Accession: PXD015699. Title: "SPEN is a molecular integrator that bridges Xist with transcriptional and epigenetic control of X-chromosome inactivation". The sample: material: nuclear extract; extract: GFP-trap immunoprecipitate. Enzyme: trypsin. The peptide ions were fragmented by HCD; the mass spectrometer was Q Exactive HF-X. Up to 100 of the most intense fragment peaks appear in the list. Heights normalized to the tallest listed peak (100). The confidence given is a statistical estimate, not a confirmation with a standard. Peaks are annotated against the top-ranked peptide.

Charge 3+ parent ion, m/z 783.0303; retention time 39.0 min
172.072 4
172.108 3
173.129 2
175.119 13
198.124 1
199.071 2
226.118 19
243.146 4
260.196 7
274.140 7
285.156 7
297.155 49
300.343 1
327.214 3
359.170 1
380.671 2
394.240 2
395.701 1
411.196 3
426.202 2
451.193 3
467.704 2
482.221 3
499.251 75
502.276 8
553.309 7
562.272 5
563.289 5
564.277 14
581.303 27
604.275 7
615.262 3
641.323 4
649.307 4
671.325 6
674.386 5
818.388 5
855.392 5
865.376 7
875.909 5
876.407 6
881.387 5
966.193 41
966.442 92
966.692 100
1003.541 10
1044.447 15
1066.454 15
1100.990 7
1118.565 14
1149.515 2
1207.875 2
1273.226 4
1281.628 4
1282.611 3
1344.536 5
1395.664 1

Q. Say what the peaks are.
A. {"260.196": "y(2) +IK", "674.386": "y(5) +ERE", "394.240": "y(6)^2 +L", "1003.541": "y(8) +SE", "502.276": "y(8)^2", "1118.565": "y(9) +D", "1281.628": "y(10) +Y", "641.323": "y(10)^2", "1395.664": "y(11) +N", "562.272": "b(4)", "649.307": "b(5) +S", "865.376": "b(7) +ES", "1066.454": "b(9) +SN", "615.262": "b(10)^2 +Y", "1344.536": "b(11) +D", "1044.447": "b(17)^2", "1100.990": "b(18)^2 +I", "380.671": "b(6)-H2O^2", "467.704": "b(8)-H2O^2"}

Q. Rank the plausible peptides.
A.
  RQNYSESSNYDSELEREIK - 99%

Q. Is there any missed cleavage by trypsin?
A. 2 left uncut: after R1 and R16.